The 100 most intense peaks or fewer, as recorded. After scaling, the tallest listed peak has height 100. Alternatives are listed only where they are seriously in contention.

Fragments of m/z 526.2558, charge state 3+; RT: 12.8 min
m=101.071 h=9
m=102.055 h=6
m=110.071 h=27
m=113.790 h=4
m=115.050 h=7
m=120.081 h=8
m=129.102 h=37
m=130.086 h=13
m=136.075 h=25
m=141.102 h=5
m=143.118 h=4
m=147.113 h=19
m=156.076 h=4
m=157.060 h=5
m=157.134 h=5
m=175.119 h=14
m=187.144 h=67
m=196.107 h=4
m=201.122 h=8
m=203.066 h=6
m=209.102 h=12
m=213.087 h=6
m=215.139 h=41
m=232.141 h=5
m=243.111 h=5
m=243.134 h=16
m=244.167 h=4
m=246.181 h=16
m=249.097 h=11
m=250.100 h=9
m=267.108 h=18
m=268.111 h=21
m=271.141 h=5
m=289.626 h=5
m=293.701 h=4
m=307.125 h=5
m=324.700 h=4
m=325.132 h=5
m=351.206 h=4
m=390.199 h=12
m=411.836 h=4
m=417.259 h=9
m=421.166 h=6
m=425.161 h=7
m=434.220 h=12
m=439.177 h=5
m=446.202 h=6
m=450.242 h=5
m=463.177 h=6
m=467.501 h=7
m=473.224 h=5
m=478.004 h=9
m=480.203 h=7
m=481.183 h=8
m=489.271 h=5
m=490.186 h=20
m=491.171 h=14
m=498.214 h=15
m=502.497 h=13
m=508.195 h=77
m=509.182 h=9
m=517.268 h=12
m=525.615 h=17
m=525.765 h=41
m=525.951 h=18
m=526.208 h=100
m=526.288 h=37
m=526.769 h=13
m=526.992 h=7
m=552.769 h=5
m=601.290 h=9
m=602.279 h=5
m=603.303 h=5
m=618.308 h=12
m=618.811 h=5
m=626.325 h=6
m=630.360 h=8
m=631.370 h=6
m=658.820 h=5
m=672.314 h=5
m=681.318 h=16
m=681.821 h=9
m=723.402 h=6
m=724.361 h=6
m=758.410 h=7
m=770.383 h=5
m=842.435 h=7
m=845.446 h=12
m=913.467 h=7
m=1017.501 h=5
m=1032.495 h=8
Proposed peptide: LEETSGDSGANVK[GG]R 0.90
Elemental formula: C62H105N21O27
Precursor mass error: -2.1 ppm
Cleavages seen: 9 of 13
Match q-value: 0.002
Labelled peaks:
102.055 → imm. E
175.119 → y1
215.139 → a2
243.134 → b2
351.206 → y5++
417.259 → y2
473.224 → b4
552.769 → y10++
603.303 → y11++
630.360 → y4
658.820 → y12-H2O++
845.446 → y7
1017.501 → y9

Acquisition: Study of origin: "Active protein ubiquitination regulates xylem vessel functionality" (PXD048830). The sample analysed here came from Arabidopsis thaliana. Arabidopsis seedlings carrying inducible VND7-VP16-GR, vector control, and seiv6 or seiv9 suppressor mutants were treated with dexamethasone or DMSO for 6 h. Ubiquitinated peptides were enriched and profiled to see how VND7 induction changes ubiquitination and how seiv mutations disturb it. The sample: material: seedling; treatment: dexamethasone (DEX); dose: 10 uM; time: 6 h; medium: Murashige and Skoog medium; extract: ubiquitin remnant (K-ε-GG) peptide immunoprecipitation. The proteins were cleaved with trypsin. Measured on Q Exactive Plus (HCD).